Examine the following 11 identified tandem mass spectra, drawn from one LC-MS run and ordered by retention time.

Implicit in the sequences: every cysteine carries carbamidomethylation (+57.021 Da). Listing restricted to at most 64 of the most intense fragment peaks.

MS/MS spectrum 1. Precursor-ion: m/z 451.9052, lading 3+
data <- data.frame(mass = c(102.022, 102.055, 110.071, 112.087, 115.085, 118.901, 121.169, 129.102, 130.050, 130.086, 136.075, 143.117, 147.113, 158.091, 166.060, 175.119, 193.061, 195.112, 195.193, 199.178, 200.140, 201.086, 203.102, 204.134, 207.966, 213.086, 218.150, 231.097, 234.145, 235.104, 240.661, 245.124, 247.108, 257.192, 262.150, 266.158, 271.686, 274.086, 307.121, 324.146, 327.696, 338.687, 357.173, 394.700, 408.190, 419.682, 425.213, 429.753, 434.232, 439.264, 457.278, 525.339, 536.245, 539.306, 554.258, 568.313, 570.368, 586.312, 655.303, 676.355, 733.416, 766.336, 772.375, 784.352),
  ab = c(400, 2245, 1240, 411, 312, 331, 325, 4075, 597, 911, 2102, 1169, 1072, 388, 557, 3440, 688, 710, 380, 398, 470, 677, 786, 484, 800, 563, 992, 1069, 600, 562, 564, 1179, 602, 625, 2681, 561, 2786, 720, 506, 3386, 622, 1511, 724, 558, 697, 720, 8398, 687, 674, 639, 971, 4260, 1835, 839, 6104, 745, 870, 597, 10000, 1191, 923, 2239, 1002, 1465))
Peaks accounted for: {"y5": 655.303, "y3": 425.213, "y4": 554.258, "b2 2+": 129.102, "y1": 175.119, "y2": 262.150, "Imm-E": 102.055, "y6-H2O": 766.336, "Imm-Y": 136.075, "y4-H2O": 536.245, "y6": 784.352, "y2-NH3": 245.124, "ET internal": 231.097, "b4": 457.278, "b5": 570.368, "ET-CO internal": 203.102, "y3-NH3": 408.190, "AE internal": 201.086, "b4-H2O": 439.264, "ET-H2O internal": 213.086, "KA internal": 200.140, "Imm-R-NH3": 112.087, "y1-NH3": 158.091}
Top hit: KKAEIETEYSR
Probability: 0.99
Formula: C58H96N16O21 | Order taken from the database: A3-E4

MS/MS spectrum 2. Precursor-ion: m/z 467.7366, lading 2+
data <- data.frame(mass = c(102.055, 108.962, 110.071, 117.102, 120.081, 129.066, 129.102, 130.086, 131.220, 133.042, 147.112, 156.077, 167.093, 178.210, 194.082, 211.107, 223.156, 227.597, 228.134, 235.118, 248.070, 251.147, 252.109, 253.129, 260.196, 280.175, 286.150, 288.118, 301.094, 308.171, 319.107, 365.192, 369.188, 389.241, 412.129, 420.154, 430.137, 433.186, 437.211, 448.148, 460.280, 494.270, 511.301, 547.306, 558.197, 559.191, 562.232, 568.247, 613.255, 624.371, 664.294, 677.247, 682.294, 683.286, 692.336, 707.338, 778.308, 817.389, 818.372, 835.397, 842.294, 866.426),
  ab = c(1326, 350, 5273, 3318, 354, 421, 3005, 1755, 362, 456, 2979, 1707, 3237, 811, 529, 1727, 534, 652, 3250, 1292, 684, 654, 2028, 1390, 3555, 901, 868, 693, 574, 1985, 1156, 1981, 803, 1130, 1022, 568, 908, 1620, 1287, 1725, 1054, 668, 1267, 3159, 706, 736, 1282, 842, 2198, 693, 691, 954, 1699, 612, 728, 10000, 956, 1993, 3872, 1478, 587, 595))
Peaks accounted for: {"y6": 707.338, "y7-NH3": 818.372, "y2": 260.196, "b2": 228.134, "y5": 547.306, "y1-H2O": 129.102, "y1": 147.112, "y7-H2O": 817.389, "y1-NH3": 130.086, "b2-NH3": 211.107, "CSAE internal": 448.148, "y7": 835.397, "Imm-E": 102.055, "CSA internal": 319.107, "y3": 389.241, "y4": 460.280, "SAE internal": 288.118, "CSA-H2O internal": 301.094, "Imm-C(cam)": 133.042}
Top hit: VQCSAELK
Probability: 0.99
Formula: C38H67N11O14S | Order taken from the database: none

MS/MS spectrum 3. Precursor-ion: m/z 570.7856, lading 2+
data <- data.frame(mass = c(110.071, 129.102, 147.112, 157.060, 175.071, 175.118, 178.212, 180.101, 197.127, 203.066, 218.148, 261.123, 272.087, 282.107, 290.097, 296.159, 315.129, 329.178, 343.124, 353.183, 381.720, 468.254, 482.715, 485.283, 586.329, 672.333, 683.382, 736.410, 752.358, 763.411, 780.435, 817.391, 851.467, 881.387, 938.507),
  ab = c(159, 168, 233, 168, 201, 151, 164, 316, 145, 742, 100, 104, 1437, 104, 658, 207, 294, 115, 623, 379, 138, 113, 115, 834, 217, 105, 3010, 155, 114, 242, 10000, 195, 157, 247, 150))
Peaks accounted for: {"y7": 780.435, "y6": 683.382, "b3-H2O": 272.087, "y4": 485.283, "b2": 203.066, "b3": 290.097, "b4-H2O": 343.124, "SAPP internal": 353.183, "y7-NH3": 763.411, "y5": 586.329, "PPT internal": 296.159, "a2": 175.071, "y8": 851.467, "y1": 175.118, "y9": 938.507, "PV internal": 197.127, "y7-H2O 2+": 381.720, "y4-NH3": 468.254}
Top hit: SDSAPPTPVNR
Probability: 0.99
Formula: C47H77N15O18 | Order taken from the database: S1-D2, P8-N10

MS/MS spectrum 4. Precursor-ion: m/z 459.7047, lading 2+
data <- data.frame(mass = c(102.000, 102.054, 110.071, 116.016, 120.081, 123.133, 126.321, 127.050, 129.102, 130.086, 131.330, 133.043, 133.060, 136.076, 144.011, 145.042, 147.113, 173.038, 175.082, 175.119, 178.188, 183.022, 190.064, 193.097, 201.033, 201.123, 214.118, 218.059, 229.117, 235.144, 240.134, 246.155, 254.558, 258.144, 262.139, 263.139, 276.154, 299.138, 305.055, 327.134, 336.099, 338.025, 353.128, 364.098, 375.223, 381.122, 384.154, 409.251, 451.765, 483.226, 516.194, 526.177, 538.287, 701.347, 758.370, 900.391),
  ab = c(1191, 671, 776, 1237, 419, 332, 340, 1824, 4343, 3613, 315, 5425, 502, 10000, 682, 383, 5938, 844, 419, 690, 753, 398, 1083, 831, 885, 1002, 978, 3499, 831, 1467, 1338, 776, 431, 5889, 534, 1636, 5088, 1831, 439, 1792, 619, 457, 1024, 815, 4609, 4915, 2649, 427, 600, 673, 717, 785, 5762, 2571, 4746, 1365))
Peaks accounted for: {"Imm-Y": 136.076, "y1": 147.113, "y2-H2O": 258.144, "y4": 538.287, "a1": 133.043, "y2": 276.154, "b3": 381.122, "y6": 758.370, "y3": 375.223, "y1-H2O": 129.102, "y1-NH3": 130.086, "b2": 218.059, "GYY internal": 384.154, "y5": 701.347, "YY-CO internal": 299.138, "YY internal": 327.134, "YV internal": 263.139, "YV-CO internal": 235.144, "a2": 190.064, "a3": 353.128, "VE-CO internal": 201.123, "VE internal": 229.117, "b4-H2O": 526.177, "GYYV internal": 483.226, "Imm-E": 102.054}
Top hit: CGYYVEK
Probability: 0.99
Formula: C41H59N9O13S | Order taken from the database: none

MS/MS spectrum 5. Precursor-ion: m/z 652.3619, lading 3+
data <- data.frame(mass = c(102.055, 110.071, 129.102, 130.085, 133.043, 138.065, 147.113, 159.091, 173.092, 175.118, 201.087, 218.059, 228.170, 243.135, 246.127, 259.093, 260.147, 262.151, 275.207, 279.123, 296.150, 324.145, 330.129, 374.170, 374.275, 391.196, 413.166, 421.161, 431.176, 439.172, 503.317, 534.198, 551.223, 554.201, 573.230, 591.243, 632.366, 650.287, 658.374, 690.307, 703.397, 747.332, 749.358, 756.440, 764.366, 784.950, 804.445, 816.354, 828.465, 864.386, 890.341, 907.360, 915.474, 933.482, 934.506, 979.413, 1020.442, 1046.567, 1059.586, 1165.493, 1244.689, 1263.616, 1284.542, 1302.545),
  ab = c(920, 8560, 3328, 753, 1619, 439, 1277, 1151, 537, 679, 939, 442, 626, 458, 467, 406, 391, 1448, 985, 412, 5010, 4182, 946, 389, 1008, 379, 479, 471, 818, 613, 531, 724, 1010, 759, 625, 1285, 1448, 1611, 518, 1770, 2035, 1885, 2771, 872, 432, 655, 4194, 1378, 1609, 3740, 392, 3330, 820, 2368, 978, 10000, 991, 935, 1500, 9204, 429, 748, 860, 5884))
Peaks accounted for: {"y1-H2O": 129.102, "y16 2+": 828.465, "y9": 1059.586, "y1": 147.113, "b2": 201.087, "a1": 102.055, "y14 2+": 756.440, "y1-NH3": 130.085, "y15 2+": 784.950, "a2": 173.092, "y12 2+": 658.374, "y11": 1244.689}
Top hit: EAVSGPVAGKPFRPQSLSK
Probability: 0.90
Formula: C87H143N25O26 | Order taken from the database: E1-A2, P6-V7, G9-K10, P11-S18
Apparently also in the isolation window: HWDDVVCESR, 2+, precursor 651.78. Ions: y1 175.118, y2 262.151, b2 324.145, y3 391.196, b3 439.172, y4 551.223, b4 554.201, y5 650.287, y6 749.358, y7 864.386, y8 979.413, y9 1165.493

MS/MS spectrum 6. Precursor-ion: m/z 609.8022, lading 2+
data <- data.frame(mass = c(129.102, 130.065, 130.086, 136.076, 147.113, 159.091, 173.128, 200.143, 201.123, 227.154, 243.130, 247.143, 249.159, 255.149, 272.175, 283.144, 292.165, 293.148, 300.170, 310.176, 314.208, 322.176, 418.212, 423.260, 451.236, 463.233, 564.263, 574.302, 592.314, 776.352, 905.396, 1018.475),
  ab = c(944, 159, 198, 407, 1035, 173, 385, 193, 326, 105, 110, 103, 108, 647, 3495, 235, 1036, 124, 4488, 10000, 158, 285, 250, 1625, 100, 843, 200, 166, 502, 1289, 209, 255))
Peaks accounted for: {"y7": 776.352, "a2": 173.128, "b2": 201.123, "y9": 1018.475, "y8": 905.396, "b3": 314.208}
Top hit: SILEPDTSNSR
Probability: 0.90
Formula: C49H83N15O21 | Order taken from the database: S1-I2, P5-R11

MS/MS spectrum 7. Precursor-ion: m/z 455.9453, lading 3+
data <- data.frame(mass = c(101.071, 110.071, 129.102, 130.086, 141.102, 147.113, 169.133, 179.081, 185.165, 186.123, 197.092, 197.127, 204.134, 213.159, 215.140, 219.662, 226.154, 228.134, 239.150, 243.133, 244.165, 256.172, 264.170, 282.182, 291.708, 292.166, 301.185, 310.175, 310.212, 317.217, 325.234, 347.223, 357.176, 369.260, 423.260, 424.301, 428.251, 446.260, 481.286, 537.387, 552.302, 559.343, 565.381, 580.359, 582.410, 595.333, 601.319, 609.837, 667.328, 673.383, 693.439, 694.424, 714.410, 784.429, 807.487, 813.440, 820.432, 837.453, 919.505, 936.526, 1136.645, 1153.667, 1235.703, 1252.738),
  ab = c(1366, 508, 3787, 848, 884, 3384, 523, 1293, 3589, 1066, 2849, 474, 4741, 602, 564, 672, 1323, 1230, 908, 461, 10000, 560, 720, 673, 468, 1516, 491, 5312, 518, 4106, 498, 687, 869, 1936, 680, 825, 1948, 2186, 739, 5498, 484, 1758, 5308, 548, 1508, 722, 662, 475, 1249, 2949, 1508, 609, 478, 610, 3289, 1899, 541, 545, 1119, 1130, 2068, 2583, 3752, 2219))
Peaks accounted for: {"a5": 537.387, "b5": 565.381, "y2": 204.134, "y3": 317.217, "y1-H2O": 129.102, "y11-NH3": 1235.703, "a2": 185.165, "y1": 147.113, "b7": 807.487, "y6": 673.383, "y10": 1153.667, "y11": 1252.738, "y4": 446.260, "y10-NH3": 1136.645, "y4-H2O": 428.251, "b3": 369.260, "y5": 559.343, "b6": 693.439, "Imm-Q": 101.071, "VQ internal": 228.134, "y2-H2O": 186.123, "NLE internal": 357.176, "y1-NH3": 130.086, "RPVQ internal": 481.286, "b6 2+": 347.223, "b2": 213.159, "LE-CO internal": 215.140, "PV-CO internal": 169.133, "PV internal": 197.127, "LE internal": 243.133}
Top hit: LVRPVQNLELGK
Probability: 0.99
Formula: C61H108N18O17 | Order taken from the database: P4-V5

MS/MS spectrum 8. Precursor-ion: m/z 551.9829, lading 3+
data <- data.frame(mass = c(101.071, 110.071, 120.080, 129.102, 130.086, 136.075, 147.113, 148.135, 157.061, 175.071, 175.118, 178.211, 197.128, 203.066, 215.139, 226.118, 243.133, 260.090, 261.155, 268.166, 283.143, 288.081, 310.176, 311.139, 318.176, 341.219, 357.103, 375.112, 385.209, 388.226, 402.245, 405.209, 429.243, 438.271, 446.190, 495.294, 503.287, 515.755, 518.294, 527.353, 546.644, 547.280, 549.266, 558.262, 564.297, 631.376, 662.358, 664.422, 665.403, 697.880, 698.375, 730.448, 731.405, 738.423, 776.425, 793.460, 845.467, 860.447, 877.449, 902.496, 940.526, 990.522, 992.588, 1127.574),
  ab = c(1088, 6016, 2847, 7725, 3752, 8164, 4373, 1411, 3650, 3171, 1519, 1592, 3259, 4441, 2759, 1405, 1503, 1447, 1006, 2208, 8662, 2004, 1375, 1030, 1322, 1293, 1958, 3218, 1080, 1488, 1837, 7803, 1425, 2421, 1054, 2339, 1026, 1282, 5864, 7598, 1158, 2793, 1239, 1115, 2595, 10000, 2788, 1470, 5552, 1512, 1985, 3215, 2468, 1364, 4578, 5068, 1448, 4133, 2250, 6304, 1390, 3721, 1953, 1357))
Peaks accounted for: {"y1-H2O": 129.102, "y5": 527.353, "Imm-H": 110.071, "y1": 147.113, "y1-NH3": 130.086, "b10": 990.522, "Imm-F": 120.080, "b6": 662.358, "b11 2+": 564.297, "b9": 877.449, "PVA internal": 268.166, "y10": 992.588, "b14 2+": 697.880, "y6": 664.422, "b11": 1127.574, "b5": 549.266}
Top hit: KGSFEIGGTIHPVAIK
Probability: 0.90
Formula: C76H124N20O21 | Order taken from the database: K1-E5, G7-T9, P12-A14

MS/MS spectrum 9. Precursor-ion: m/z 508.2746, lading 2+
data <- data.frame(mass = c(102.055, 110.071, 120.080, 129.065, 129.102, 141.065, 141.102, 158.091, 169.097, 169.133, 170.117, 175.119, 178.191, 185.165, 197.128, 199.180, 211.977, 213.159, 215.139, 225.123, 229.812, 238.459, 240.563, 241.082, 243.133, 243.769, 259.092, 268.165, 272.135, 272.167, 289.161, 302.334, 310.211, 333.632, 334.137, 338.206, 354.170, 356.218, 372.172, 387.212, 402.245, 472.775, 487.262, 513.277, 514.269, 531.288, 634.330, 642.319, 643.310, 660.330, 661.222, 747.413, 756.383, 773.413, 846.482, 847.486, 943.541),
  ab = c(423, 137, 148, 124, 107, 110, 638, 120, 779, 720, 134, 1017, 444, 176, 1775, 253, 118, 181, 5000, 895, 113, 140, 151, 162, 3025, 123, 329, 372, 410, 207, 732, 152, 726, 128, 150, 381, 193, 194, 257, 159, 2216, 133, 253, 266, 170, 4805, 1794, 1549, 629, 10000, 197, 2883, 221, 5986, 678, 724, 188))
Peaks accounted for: {"y5": 660.330, "y6": 773.413, "a2": 215.139, "y4": 531.288, "b2": 243.133, "y3": 402.245, "y5-H2O": 642.319, "y1": 175.119, "b2-H2O": 225.123, "y2": 289.161, "y5-NH3": 643.310, "a1": 102.055, "y2-NH3": 272.135, "b3-H2O": 338.206, "EE internal": 259.092, "y4-H2O": 513.277, "y6-NH3": 756.383, "b3": 356.218, "EE-H2O internal": 241.082, "y6 2+": 387.212, "y1-NH3": 158.091}
Top hit: ELIEELNR
Probability: 0.99
Formula: C43H74N12O16 | Order taken from the database: E1-L2
Apparently also in the isolation window: APVLFQSPR, 2+, precursor 507.79. Ions: b2 169.097, b3 268.165, y4 487.262, y5 634.330, y6 747.413, y7 846.482, y8 943.541

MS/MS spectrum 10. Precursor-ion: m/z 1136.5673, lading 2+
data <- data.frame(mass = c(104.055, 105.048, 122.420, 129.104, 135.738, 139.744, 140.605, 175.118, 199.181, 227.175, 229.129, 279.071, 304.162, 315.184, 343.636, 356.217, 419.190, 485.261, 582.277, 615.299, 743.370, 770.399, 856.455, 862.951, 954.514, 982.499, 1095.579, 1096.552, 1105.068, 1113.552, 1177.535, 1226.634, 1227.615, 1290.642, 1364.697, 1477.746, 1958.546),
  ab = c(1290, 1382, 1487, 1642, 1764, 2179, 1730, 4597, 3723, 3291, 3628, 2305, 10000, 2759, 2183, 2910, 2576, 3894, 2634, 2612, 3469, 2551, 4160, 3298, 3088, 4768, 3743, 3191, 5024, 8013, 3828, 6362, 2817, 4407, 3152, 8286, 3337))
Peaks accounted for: {"y2": 304.162, "y12-CH4SO": 1477.746, "y9-CH4SO": 1113.552, "y10-CH4SO": 1226.634, "b8": 982.499, "y1": 175.118, "y10": 1290.642, "y7-CH4SO": 856.455, "b4": 485.261, "y9": 1177.535, "b9": 1095.579, "a2": 199.181, "y6-CH4SO": 743.370, "b2": 227.175, "b3": 356.217, "y3": 419.190, "Imm-M": 104.055}
Top hit: LLEEFVNHIQELQIM(+15.99)DER
Probability: 0.90
Formula: C99H158N26O33S | Order taken from the database: F5-H8, Q10-M15

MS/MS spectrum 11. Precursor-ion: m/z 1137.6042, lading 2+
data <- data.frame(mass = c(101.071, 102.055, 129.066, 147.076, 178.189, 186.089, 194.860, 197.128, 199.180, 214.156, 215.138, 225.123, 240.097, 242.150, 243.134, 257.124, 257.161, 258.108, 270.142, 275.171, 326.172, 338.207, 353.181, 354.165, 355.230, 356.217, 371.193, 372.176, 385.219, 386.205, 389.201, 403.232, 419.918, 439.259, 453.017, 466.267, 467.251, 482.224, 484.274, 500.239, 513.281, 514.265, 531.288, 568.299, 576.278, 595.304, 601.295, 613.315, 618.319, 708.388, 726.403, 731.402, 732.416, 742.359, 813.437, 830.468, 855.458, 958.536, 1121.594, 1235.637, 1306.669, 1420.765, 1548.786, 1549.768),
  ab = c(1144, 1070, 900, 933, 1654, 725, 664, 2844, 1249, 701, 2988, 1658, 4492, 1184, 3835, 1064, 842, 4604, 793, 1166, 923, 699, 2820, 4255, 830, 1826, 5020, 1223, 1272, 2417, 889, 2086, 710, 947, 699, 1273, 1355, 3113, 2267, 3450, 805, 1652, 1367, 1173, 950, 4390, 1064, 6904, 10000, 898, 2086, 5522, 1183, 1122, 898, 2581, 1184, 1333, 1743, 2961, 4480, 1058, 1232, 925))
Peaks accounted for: {"y5": 618.319, "b5": 613.315, "y6": 731.402, "IEQ internal": 371.193, "EQ internal": 258.108, "EQ-H2O internal": 240.097, "y11": 1306.669, "b5-H2O": 595.304, "b3-H2O": 354.165, "b2": 243.134, "b4": 500.239, "b4-H2O": 482.224, "a2": 215.138, "y10": 1235.637, "IEQ-H2O internal": 353.181, "y7": 830.468, "y3-NH3": 386.205, "IEQL internal": 484.274, "y3": 403.232, "b6": 726.403, "LIE internal": 356.217, "y9": 1121.594, "b2-H2O": 225.123, "y4-NH3": 514.265, "y4": 531.288, "y8": 958.536, "y3-H2O": 385.219, "y13": 1548.786, "b3": 372.176, "QL internal": 242.150, "b7": 855.458, "y2": 275.171, "Imm-Q": 101.071, "a1": 102.055, "y5-NH3": 601.295, "QQ internal": 257.124, "y7-NH3": 813.437, "b6-H2O": 708.388, "y2-H2O": 257.161, "y4-H2O": 513.281, "AN internal": 186.089, "QL-CO internal": 214.156, "LIE-H2O internal": 338.207}
Top hit: EIEQLIELANYQVLSQQQK
Probability: 0.99
Formula: C100H164N26O34 | Order taken from the database: E1-I2, Q18-K19

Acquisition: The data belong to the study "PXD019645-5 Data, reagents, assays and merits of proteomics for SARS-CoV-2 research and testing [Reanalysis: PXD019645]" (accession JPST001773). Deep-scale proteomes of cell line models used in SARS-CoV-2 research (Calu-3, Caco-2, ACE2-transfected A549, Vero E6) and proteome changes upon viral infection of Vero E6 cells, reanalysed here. Proteolysis: trypsin. Mass spectrometer used: Orbitrap Fusion Lumos.